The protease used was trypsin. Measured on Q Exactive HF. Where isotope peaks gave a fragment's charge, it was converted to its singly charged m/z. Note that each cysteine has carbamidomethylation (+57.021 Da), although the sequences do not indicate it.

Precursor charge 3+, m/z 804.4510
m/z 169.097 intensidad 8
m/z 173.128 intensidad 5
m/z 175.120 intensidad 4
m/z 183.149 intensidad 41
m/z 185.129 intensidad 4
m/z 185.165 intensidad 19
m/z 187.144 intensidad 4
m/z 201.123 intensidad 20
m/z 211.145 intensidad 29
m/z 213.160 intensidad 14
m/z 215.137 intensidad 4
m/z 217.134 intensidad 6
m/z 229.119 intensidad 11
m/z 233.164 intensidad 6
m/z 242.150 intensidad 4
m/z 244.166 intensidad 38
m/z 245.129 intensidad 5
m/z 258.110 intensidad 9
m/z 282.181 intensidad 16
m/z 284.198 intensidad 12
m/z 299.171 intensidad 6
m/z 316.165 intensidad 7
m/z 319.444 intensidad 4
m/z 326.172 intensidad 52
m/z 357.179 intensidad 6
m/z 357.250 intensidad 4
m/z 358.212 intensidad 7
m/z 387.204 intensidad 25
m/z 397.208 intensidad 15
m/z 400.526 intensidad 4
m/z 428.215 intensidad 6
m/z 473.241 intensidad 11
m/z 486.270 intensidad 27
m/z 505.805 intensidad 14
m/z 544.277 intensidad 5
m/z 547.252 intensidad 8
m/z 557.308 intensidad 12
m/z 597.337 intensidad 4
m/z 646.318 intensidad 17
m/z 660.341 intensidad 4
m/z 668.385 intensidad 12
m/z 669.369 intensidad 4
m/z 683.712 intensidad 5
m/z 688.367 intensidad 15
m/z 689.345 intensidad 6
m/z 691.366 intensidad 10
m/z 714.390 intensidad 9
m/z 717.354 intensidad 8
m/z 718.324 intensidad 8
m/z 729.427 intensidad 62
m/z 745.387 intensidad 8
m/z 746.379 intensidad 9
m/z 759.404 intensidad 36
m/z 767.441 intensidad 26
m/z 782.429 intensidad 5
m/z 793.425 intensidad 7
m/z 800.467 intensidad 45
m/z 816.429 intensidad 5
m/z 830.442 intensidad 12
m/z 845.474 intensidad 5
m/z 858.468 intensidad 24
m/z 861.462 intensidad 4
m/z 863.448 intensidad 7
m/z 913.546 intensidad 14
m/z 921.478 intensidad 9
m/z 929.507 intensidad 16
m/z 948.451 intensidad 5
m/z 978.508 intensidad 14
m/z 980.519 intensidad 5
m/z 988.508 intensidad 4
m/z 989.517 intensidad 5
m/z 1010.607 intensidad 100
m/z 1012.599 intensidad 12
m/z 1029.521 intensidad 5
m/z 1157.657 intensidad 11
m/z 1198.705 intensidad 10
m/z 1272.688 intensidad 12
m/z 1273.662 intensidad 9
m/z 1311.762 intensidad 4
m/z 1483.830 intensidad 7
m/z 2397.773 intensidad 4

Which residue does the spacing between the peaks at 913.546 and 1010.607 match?
The two peaks differ by 97.061; this matches proline (P), residue mass 97.053.

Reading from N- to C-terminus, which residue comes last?
Lysine, written K.

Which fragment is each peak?
* 1010.607 = y10
* 729.427 = y7
* 326.172 = int PID
* 800.467 = y8
* 183.149 = int PI-CO
* 244.166 = y2
* 759.404 = b8
* 211.145 = int PI
* 486.270 = int PAFAV
* 387.204 = int APAF
* 858.468 = b9
* 201.123 = int ID-CO
* 185.165 = a2
* 282.181 = int API
* 929.507 = b10
* 688.367 = b7
* 397.208 = int APID
* 505.805 = y10²⁺
* 913.546 = y9
* 213.160 = b2
* 284.198 = b3
* 1272.688 = y12
* 1157.657 = y11
* 473.241 = int PIDF
* 229.119 = int ID
* 258.110 = int ADA
* 169.097 = int AP
* 316.165 = int PAF
* 358.212 = int FPI
* 217.134 = int FP-CO
* 357.179 = int DAAV
* 245.129 = int FP
* 242.150 = int AAV
* 597.337 = int PIAPAF
* 185.129 = int IA

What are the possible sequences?
IVAFADAAVAPIDFPIAPAFAVPK
Match confidence: 0.99

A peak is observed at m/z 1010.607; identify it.
For m/z 1010.607, the assignment is y10: the last 10 residues (PIAPAFAVPK), charge 1+.

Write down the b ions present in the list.
b2, b3, b7, b8, b9 and b10.

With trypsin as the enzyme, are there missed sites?
Zero missed sites.